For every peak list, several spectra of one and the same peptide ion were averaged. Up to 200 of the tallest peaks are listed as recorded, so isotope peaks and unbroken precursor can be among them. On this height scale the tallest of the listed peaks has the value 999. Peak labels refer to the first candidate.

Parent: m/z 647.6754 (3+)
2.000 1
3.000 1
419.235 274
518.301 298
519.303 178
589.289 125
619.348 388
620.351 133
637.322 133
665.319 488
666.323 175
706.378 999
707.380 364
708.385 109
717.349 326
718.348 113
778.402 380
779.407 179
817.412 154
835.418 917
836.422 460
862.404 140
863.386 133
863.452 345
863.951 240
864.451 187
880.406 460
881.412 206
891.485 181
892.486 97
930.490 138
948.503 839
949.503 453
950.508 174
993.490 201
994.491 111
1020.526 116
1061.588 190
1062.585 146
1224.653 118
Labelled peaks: 419.235 y(3), 518.301 y(4), 519.303 y(4) M+1, 589.289 b(5), 619.348 y(5), 620.351 y(5) M+1, 665.319 int(PLYQY), 666.323 int(PLYQY) M+1, 706.378 y(6), 707.380 y(6) M+1, 708.385 y(6) M+2, 717.349 b(6), 718.348 b(6) M+1, 778.402 int(PLYQYI), 779.407 int(PLYQYI) M+1, 817.412 y(7)-H2O, 835.418 y(7), 836.422 y(7) M+1, 862.404 b(7)-H2O, 863.386 b(7)-NH3, 863.452 y(14)++, 863.951 y(14)++ M+1, 864.451 y(14)++ M+2, 880.406 b(7), 881.412 b(7) M+1, 930.490 y(8)-H2O, 948.503 y(8), 949.503 y(8) M+1, 950.508 y(8) M+2, 993.490 b(8), 994.491 b(8) M+1, 1061.588 y(9), 1062.585 y(9) M+1, 1224.653 y(10)
First choice: SQPLYQYILESTVFPR (prob. 0.99)
PTMs: none
Molecular formula: C91H137N21O26
Calculated mass: 1940.0044 Da
Intensity explained: 95%
Backbone bonds with an ion: 10 of 15

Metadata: Source species: Zea mays. Tandem mass spectra were obtained by CID.